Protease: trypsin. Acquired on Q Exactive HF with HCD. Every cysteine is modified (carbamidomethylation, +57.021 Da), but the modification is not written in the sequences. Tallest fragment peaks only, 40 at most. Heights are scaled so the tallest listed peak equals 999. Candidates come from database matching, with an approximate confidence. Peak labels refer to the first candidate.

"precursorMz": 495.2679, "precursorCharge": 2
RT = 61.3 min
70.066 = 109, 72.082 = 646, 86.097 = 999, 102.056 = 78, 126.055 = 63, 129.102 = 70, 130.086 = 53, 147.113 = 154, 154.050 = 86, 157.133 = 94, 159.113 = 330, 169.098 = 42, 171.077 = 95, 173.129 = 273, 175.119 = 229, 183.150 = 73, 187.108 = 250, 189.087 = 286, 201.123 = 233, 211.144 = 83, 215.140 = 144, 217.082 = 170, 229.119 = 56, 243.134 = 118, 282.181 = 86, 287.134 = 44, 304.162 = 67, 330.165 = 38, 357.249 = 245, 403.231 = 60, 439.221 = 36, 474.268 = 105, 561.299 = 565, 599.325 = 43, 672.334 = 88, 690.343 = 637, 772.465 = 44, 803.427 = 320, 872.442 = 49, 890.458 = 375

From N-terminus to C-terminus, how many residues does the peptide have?
9 residues.

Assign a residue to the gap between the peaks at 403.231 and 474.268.
Taking the difference yields 71.037, in agreement with alanine (A), residue mass 71.037.

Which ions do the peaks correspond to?
  175.119 y(1)
  304.162 y(2)
  403.231 y(3)
  474.268 y(4)
  561.299 y(5)
  690.343 y(6)
  803.427 y(7)
  890.458 y(8)
  187.108 b(2)
  287.134 y(2)-NH3
  672.334 y(6)-H2O
  872.442 y(8)-H2O
  169.098 b(2)-H2O
  282.181 b(3)-H2O
  159.113 a(2)
  173.129 internal-SI-CO
  189.087 internal-ES-CO
  201.123 internal-SI
  215.140 internal-IE-CO
  217.082 internal-ES
  229.119 internal-VE
  243.134 internal-IE
  330.165 internal-SIE
  72.082 V immonium
  86.097 L/I immonium
  102.056 E immonium

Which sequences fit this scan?
VSIESAVER (0.99)

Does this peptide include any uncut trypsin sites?
None were missed.